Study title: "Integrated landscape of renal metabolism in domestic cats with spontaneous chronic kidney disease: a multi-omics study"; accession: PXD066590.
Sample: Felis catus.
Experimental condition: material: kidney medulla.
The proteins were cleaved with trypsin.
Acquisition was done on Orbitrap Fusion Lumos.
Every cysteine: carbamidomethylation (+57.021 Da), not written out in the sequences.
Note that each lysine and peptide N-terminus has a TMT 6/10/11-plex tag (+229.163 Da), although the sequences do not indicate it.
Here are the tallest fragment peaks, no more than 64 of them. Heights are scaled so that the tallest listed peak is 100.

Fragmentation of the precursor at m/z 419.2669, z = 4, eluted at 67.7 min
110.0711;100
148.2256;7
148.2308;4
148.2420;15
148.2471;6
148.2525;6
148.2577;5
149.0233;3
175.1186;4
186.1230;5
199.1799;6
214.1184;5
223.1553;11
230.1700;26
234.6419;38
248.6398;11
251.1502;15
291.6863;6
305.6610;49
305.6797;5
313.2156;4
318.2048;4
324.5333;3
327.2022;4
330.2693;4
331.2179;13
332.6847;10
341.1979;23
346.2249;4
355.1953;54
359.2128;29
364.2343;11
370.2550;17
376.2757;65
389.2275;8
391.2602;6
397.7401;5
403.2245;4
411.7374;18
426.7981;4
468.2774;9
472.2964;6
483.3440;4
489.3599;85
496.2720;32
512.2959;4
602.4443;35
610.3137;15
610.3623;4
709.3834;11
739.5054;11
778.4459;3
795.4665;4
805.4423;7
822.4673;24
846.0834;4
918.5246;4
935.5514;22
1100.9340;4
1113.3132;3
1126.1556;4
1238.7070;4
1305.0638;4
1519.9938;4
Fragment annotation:
- immonium H, 110.07
- internal NV-CO, 186.12
- internal NV, 214.12
- internal LH-CO, 223.16
- cleaved tag, 230.17
- b2++, 248.64
- internal LH, 251.15
- b3++, 305.66
- internal NVL, 327.20
- a1, 331.22
- b4++, 355.20
- b1, 359.21
- internal LLH, 364.23
- y4++, 370.26
- y1, 376.28
- b5-NH3++, 403.22
- b5++, 411.74
- y5++, 426.80
- b6++, 468.28
- y6++, 483.34
- y2, 489.36
- b2, 496.27
- y3, 602.44
- b3, 610.31
- b4, 709.38
- y4, 739.51
- b5-NH3, 805.44
- b5, 822.47
- b6-NH3, 918.52
- b6, 935.55
Possible identities: {"EHNVLLHLIK": 0.99}
Formula: C72[13C]8H134N18[15N]2O18
Theoretical neutral mass: 1673.0394 Da
Precursor error: -0.5 ppm
Backbone bonds with an ion: 9 of 9
From protein: Endoribonuclease LACTB2 (LACTB2, A0ABI7W6X0)
Neutral mass: 1673.038 Da